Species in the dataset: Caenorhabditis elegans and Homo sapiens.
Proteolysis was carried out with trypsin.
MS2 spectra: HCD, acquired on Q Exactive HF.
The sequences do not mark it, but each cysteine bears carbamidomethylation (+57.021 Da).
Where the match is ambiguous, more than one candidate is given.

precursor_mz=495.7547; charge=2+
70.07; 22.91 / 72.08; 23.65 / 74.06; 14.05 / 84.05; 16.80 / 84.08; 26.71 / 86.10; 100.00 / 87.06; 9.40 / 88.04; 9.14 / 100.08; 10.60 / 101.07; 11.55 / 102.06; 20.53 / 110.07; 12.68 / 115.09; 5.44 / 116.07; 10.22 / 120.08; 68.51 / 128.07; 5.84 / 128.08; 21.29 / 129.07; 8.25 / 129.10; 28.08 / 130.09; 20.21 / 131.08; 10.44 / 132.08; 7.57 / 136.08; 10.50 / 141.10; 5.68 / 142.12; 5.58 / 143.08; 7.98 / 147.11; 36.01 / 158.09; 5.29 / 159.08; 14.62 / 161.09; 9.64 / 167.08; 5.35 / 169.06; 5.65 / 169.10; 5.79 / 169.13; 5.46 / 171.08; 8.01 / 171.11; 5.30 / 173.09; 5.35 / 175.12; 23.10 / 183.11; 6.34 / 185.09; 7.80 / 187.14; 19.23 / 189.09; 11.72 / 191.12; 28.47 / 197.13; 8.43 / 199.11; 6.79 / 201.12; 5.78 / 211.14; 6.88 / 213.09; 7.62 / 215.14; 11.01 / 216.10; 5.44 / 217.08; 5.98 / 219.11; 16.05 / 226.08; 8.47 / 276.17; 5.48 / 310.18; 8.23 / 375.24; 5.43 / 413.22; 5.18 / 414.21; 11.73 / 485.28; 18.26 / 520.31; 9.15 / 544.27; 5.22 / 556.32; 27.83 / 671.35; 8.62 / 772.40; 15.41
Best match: FATDAPNVR
Posterior probability: 0.99
PTMs: none | Formula: C43H67N13O14 | Calculated mass: 989.4930 Da | Source protein: ABC-type xenobiotic transporter (pgp-2, A0A0K3AQN5) | Position in protein: 837-845 | Neutral mass: 989.495 Da | Residues whose order the peaks leave open: F1-A2, P6-V8
Annotation: 175.12 -> y1; 485.28 -> y4; 556.32 -> y5; 671.35 -> y6; 772.40 -> y7; 219.11 -> b2; 158.09 -> y1-17; 413.22 -> y8-18(2+); 191.12 -> a2; 70.07 -> P immonium; 72.08 -> V immonium; 74.06 -> T immonium; 87.06 -> N immonium; 88.04 -> D immonium; 120.08 -> F immonium